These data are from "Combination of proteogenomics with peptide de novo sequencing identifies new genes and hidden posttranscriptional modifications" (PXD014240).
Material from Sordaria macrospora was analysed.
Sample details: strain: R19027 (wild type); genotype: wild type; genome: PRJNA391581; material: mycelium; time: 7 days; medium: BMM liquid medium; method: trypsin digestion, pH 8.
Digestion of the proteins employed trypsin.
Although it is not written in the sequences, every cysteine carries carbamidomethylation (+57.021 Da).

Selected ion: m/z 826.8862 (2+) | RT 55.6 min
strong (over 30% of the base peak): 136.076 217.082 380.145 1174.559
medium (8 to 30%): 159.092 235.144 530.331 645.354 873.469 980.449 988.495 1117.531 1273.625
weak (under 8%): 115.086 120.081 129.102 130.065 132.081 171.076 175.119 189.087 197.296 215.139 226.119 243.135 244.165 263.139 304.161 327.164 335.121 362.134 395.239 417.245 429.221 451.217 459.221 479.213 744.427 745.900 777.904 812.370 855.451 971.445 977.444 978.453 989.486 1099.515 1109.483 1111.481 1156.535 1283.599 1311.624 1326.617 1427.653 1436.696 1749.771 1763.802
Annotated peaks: 175.119 y1 | 304.161 y2 | 417.245 y3 | 530.331 y4 | 645.354 y5 | 744.427 y6 | 873.469 y7 | 988.495 y8 | 1117.531 y9 | 1174.559 y10 | 1273.625 y11 | 1436.696 y12 | 217.082 b2 | 380.145 b3 | 479.213 b4 | 855.451 y7-H2O | 1099.515 y9-H2O | 362.134 b3-H2O | 189.087 a2 | 451.217 a4 | 215.139 int. IE-CO | 235.144 int. YV-CO | 243.135 int. IE | 263.139 int. YV | 136.076 imm Y
ID: SEYVGEDEVDLIER
Certainty: 99%
Elemental formula: C70H109N17O29 | Theoretical neutral mass: 1651.7577 Da | Precursor mass error: +0.1 ppm | Backbone bonds with an ion: 12 of 13 | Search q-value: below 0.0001